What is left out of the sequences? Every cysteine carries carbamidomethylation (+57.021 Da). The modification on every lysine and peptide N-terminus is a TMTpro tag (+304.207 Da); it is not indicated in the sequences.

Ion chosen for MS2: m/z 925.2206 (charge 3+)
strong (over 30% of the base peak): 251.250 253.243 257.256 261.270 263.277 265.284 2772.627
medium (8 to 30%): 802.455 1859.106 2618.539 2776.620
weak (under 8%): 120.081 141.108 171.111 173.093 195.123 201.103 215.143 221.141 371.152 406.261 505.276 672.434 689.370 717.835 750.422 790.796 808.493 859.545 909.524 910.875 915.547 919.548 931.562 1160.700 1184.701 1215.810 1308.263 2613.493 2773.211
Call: TPEGLLPFAEAEAFLKK
Confidence: strong
Modifications: only the fixed ones; Calculated monoisotopic mass: 2772.6247 Da; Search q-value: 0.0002; From protein: MAP7 domain-containing protein 1 isoform X2 (Map7d1, A0A9J7FCK6); Position in protein: 813-829
Peak identities:
mz,ion
672.434,y6 2+
1859.106,y11
1184.701,y16 2+
406.261,b1
689.370,b4
802.455,b5
915.547,b6
919.548,precursor-NH3 3+
120.081,F immonium

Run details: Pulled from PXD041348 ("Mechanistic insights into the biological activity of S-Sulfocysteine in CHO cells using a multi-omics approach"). The sample was sourced from Cricetulus griseus. Sample conditions: run type: fraction series; strain: CHO-K1 GS; material: cells; extract: tryptic peptides, high pH reversed-phase fraction; fraction: fraction 4. Peptides were produced with trypsin as the protease. Spectrometer: timsTOF Pro.